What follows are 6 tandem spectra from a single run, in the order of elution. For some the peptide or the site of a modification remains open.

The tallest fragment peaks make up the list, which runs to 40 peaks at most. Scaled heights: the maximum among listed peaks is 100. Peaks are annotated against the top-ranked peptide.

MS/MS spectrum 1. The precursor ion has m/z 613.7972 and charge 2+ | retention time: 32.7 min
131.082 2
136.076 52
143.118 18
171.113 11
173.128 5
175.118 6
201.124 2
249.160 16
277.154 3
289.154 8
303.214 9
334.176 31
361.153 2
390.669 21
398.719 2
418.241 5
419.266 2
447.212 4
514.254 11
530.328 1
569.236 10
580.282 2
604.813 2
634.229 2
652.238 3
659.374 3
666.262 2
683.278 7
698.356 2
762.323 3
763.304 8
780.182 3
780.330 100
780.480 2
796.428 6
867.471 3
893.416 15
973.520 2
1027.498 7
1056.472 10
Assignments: 303.214 [y2 +RK], 418.241 [y3 +D], 569.236 [y4 +C(triox)], 683.278 [y5 +N], 780.330 [y6 +P], 390.669 [y6²⁺], 893.416 [y7 +L], 447.212 [y7²⁺], 1056.472 [y8 +Y], 171.113 [b2 +AV], 334.176 [b3 +Y], 762.323 [y6-H2O], 763.304 [y6-NH3], 143.118 [a2], 249.160 [int(YL-CO)], 277.154 [int(YL)], 634.229 [int(PNC(triox)DR)], 136.076 [immonium Y]
Proposed peptide: AVYLPNC(triox)DRK
Est. probability: 0.90
Lower-ranked matches: none
Molecular formula: C51H83N15O18S | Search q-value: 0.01 | Source protein: Insulin-like growth factor-binding protein 5 (Igfbp5, Q07079) | Species: Mus musculus

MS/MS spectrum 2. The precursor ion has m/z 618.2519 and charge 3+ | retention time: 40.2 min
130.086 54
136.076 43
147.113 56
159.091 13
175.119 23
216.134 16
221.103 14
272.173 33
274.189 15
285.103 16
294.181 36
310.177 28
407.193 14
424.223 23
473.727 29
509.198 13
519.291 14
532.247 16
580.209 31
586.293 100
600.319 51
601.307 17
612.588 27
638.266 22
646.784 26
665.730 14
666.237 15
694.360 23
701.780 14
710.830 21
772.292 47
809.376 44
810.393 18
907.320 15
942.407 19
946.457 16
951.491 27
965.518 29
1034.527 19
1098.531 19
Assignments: 147.113 [y1 +K], 310.177 [y2 +Y], 424.223 [y3 +N], 694.360 [y6 +NGV], 809.376 [y7 +D], 946.457 [y8 +H], 473.727 [y8²⁺], 646.784 [y10²⁺ +WC(cam)], 710.830 [y11²⁺ +K], 532.247 [y13³⁺ +SS], 907.320 [b7], 580.209 [b9²⁺ +HD], 665.730 [b11²⁺ +NG], 772.292 [b13²⁺ +VN], 130.086 [y1-NH3], 407.193 [y3-NH3], 638.266 [y10-NH3²⁺], 612.588 [prec-NH3³⁺], 216.134 [int(SK)], 136.076 [immonium Y], 159.091 [immonium W], 666.237 [b11²⁺ iso1]
Proposed peptide: C(pyrocam)DSSKWC(cam)HDNGVNYK
Est. probability: 0.70
Lower-ranked matches: none

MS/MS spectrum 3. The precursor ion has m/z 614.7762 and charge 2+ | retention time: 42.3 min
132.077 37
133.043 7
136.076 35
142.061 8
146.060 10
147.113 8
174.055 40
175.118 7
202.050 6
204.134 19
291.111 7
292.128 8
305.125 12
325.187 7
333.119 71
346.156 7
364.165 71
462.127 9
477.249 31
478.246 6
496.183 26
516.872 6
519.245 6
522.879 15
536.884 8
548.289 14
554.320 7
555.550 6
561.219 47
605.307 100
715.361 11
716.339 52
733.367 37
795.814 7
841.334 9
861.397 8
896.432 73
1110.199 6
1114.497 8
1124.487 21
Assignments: 147.113 [y1 +K], 204.134 [y2 +G], 364.165 [y3 +C(cam)], 477.249 [y4 +I], 548.289 [y5 +A], 605.307 [y6 +G], 733.367 [y7 +Q], 896.432 [y8 +Y], 1114.497 [y9 +W(diox)], 333.119 [b2 +NW(diox)], 496.183 [b3 +Y], 346.156 [y3-H2O], 716.339 [y7-NH3], 305.125 [a2], 292.128 [int(YQ)], 133.043 [immonium C(cam)], 136.076 [immonium Y]
Proposed peptide: NW(diox)YQGAIC(cam)GK
Est. probability: 0.90
Lower-ranked matches: none
Molecular formula: C53H77N15O17S | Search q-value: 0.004 | Source protein: Periostin (Postn, Q62009) | Species: Mus musculus

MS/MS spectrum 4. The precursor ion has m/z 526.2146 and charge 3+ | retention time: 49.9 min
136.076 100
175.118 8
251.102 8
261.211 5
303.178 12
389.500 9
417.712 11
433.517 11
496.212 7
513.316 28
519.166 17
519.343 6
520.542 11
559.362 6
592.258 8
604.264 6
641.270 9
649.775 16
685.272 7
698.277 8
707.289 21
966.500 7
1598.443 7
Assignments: 175.118 [y1 +R], 303.178 [y3 +AG], 513.316 [y5 +PI], 592.258 [y10²⁺], 649.775 [y11²⁺ +D], 433.517 [y11³⁺], 707.289 [y12²⁺ +D], 641.270 [y11-NH3²⁺], 698.277 [y12-H2O²⁺], 251.102 [a2], 520.542 [prec-NH3³⁺], 136.076 [immonium Y]
Proposed peptide: YDDEEC(cam)TLPIAGR with a calcium ion in place of two protons (+37.947 Da); the site is not settled
Est. probability: 0.90
Lower-ranked matches: none
Source protein: Fibrillin-1 (Fbn1, Q61554) | Species: Mus musculus

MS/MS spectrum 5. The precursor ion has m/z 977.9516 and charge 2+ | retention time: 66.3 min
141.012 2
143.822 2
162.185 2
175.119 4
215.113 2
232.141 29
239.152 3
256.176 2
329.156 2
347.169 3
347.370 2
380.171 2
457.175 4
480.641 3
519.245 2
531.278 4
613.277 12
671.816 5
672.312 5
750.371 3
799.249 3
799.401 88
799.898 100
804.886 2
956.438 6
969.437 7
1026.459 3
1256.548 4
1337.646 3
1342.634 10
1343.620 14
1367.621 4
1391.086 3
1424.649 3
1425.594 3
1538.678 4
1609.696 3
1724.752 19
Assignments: 175.119 [y1 +R], 232.141 [y2 +G], 1342.634 [y12], 671.816 [y12²⁺], 799.401 [y14²⁺ +VR], 457.175 [b4], 613.277 [b5 +R], 1425.594 [b12], 1538.678 [b13 +L], 215.113 [y2-NH3], 329.156 [y3-NH3], 969.437 [prec-NH3²⁺], 256.176 [int(VR)], 672.312 [y12²⁺ iso1], 799.898 [y14²⁺ iso1]
Proposed peptide: C(pyrocam)VDVRPGYC(cam)YTALANGR
Est. probability: 0.70
Lower-ranked matches: none

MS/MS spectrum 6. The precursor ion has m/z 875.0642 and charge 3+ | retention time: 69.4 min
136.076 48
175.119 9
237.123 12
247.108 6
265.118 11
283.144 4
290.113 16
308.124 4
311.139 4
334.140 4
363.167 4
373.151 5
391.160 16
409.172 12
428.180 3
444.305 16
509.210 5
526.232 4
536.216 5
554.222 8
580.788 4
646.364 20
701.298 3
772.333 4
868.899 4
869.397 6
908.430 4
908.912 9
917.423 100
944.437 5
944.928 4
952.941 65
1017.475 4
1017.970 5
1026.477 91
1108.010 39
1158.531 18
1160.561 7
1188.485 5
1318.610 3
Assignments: 175.119 [y1 +R], 444.305 [y3 +IR], 646.364 [y5 +SD], 868.899 [y14²⁺], 917.423 [y15²⁺ +P], 952.941 [y16²⁺ +A], 1026.477 [y17²⁺ +F], 1108.010 [y18²⁺ +Y], 1158.531 [y19²⁺ +T], 308.124 [b3 +GSY], 409.172 [b4 +T], 1318.610 [y10-NH3], 908.912 [y15-NH3²⁺], 1017.475 [y17-H2O²⁺], 1017.970 [y17-NH3²⁺], 290.113 [b3-H2O], 391.160 [b4-H2O], 554.222 [b5-H2O], 701.298 [b6-H2O], 772.333 [b7-H2O], 237.123 [int(YT-CO)], 247.108 [int(YT-H2O)], 265.118 [int(YT)], 283.144 [int(YF-CO)], 311.139 [int(YF)], 428.180 [int(YTY)], 136.076 [immonium Y], 869.397 [y14²⁺ iso1]
Proposed peptide: GSYTYFAPSNEAW(diox)ENLDSDIRR
Est. probability: 0.35
Lower-ranked matches: none

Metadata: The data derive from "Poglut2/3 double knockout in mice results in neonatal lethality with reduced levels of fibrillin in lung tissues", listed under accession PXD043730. In terms of species, the sample is from Mus musculus. Proteins were cut into peptides with trypsin. Tandem mass spectra were obtained on Q Exactive by means of HCD fragmentation.